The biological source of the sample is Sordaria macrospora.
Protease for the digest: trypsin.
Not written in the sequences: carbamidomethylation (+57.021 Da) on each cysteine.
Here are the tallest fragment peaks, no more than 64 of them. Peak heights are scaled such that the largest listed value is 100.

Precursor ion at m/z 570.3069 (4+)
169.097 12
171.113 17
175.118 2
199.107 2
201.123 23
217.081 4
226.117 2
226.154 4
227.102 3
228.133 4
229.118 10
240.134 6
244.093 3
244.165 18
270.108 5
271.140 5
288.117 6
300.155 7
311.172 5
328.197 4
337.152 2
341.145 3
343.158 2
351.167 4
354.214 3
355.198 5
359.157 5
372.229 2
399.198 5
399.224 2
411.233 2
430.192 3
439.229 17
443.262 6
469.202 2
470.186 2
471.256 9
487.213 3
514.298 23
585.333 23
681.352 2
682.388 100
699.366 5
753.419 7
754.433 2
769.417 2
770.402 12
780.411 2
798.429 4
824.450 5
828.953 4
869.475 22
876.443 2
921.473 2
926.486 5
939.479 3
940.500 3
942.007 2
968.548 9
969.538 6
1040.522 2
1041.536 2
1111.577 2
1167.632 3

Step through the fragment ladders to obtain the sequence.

The precursor's neutral mass is 2277.198 Da, given m/z 570.3069 and charge 4+.

Start at 19.018 (water plus a proton) and follow the y series from the C-terminus:
y2 244.165: +225.147 = a mass that would fit K + P
y3 372.229: +128.064 = Q
y4 443.262: +71.033 = A
y5 514.298: +71.036 = A
y6 585.333: +71.035 = A
y7 682.388: +97.055 = P
y8 753.419: +71.031 = A
y9 824.450: +71.031 = A
y10 939.479: +115.029 = D
y11 1040.522: +101.043 = T
y12 1111.577: +71.055 = A
Gap between the last y ion and the whole peptide (MH+): 1166.63 = residues not identified by this step

b ladder, starting at 1.007 for a proton, read from the N-terminus:
b2 171.113: +170.106 = a mass that would fit A + V, or G + L/I
b3 300.155: +129.042 = E
b4 399.224: +99.069 = V
b 770.402: +371.178 = residues not identified by this step
b 869.475: +99.073 = V
b 968.548: +99.073 = V
b 1167.632: +199.084 = a mass that would fit A + Q

Sequence with mass gaps: <gap 170.106>EV<gap 371.178>VV<gap 199.084>ATDAAPAAAQ<gap 225.147>.

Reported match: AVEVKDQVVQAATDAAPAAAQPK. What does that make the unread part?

Gap 170.106 -> AV (170.106)
Gap 371.178 -> KDQ (371.180)
Gap 199.084 -> QA (199.096)
Gap 225.147 -> PK (225.148)
Calculated mass 2277.196 Da; observed 2277.198 Da.

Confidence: very strong
Peak assignments: 682.388 is y7+, 514.298 is y5+, 201.123 is internal VE-CO, 585.333 is y6+, 869.475 is b8+, 244.165 is y2+, 439.229 is internal PAAAQ, 171.113 is b2+, 770.402 is b7+, 169.097 is internal AP, 229.118 is internal VE, 968.548 is b9+, 471.256 is internal VKDQ, 300.155 is b3+, 753.419 is y8+, 240.134 is internal AAP, 443.262 is y4+, 288.117 is internal ATD, 311.172 is internal AAPA, 824.450 is y9+, 355.198 is y3-NH3+, 359.157 is internal AATD, 270.108 is internal ATD-H2O, 271.140 is internal QAA, 217.081 is internal TD, 228.133 is internal QV, 226.154 is y2-H2O+, 939.479 is y10+, 354.214 is y3-H2O+, 1167.632 is b11+, 244.093 is internal DQ, 940.500 is y19++, 226.117 is internal QP, 1111.577 is y12+, 372.229 is y3+, 1040.522 is y11+, 921.473 is y10-H2O+, 399.224 is b4+, 343.158 is internal DQV, 876.443 is y18++